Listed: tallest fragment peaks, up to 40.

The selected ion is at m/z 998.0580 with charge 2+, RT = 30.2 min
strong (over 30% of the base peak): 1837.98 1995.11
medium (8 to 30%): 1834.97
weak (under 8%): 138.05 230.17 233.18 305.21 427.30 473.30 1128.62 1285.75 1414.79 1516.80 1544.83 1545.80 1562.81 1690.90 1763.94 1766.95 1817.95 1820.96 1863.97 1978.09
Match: [TMTpro]-FEEHK[TMTpro]NEK[TMTpro], carrying a sodium ion in place of a proton (+21.982 Da) at an undetermined site
Conf.: about even
Other possibilities: none close
Fragment matches: 1285.75 (y5), 1414.79 (y6), 1544.83 (b7), 1516.80 (a7), 1995.11 (precursor), 305.21 (intact tag)

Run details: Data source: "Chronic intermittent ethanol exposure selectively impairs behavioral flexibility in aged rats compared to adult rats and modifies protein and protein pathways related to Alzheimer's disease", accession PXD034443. Origin (species): Rattus norvegicus. The sample: material: hippocampus; time: aged (70 weeks old at start); tmt mix: ethanol gavage and water gavage rats; fraction: 3. Proteins were cut into peptides with trypsin. Analysis was carried out on Q Exactive HF.